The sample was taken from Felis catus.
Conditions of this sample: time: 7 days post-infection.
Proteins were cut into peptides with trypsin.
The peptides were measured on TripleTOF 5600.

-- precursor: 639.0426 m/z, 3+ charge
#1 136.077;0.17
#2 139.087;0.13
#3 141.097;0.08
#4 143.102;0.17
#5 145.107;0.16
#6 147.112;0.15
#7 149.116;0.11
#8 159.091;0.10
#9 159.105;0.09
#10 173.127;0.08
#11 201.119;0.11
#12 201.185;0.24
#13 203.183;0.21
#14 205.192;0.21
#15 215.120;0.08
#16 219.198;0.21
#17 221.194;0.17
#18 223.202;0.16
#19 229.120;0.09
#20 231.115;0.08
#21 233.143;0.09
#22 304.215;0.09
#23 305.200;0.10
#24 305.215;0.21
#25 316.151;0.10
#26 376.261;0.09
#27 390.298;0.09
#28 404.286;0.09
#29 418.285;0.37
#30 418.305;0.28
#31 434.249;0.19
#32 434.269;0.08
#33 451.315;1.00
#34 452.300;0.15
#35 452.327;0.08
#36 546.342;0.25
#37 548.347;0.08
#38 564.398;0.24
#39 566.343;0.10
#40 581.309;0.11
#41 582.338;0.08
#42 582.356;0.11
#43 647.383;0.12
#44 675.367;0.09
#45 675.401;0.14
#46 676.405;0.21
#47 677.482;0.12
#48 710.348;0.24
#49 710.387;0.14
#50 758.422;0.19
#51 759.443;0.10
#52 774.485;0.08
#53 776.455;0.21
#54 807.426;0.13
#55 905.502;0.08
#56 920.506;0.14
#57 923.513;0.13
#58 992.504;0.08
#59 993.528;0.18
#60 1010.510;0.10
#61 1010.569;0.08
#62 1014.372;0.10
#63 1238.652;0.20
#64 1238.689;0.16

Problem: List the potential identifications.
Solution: (itraq8)-LQETFSLDLLK(itraq8)
Conf.: 99%
Alternatives: none in contention

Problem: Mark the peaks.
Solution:
y1: 451.315
b1: 418.305
y2: 564.398
y9-H2O²⁺: 676.405
b4: 776.455
whole tag: 305.215
b8: 1238.652
b4-H2O: 758.422
b6-NH3: 993.528
b3: 675.401
b5: 923.513
y3: 677.482
internal SLD: 316.151
a1: 390.298
b5-H2O: 905.502